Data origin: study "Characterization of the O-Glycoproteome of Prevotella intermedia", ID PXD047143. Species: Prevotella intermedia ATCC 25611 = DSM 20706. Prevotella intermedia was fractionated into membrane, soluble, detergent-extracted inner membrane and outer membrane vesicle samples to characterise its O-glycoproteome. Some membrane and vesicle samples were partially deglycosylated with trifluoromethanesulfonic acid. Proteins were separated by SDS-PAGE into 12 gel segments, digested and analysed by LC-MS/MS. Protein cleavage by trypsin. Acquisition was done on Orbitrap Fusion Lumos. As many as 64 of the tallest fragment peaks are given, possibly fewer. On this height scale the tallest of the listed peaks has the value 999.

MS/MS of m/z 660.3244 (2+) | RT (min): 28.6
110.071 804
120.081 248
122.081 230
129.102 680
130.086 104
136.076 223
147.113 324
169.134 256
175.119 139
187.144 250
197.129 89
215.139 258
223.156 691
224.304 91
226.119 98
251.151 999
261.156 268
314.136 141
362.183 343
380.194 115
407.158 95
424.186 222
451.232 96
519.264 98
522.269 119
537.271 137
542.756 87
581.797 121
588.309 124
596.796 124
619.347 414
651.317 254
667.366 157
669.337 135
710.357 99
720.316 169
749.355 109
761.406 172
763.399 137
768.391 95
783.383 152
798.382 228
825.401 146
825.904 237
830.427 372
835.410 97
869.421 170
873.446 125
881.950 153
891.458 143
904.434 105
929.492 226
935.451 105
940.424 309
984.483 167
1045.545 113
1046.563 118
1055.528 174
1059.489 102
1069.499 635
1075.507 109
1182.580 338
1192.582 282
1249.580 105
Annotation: 147.113 is y1, 261.156 is y2, 424.186 is y3, 537.271 is y4, 651.317 is y5, 798.382 is y6, 869.421 is y7, 1069.499 is y9, 1182.580 is y10, 251.151 is b2, 380.194 is b3, 451.232 is b4, 522.269 is b5, 669.337 is b6, 783.383 is b7, 1059.489 is b9, 129.102 is y1-H2O, 130.086 is y1-NH3, 407.158 is y3-NH3, 362.183 is b3-H2O, 223.156 is a2, 110.071 is Imm-H, 120.081 is Imm-F
Sequences that fit:
1) HLEAAFNLM[Dioxidation]NK, 0.90
Elemental formula: C57H90N16O18S
Theoretical neutral mass: 1318.6340 Da
Error: +0.2 ppm
Matched intensity: 52%
Bond coverage: 10 of 10
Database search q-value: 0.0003
Residues whose order the peaks leave open: none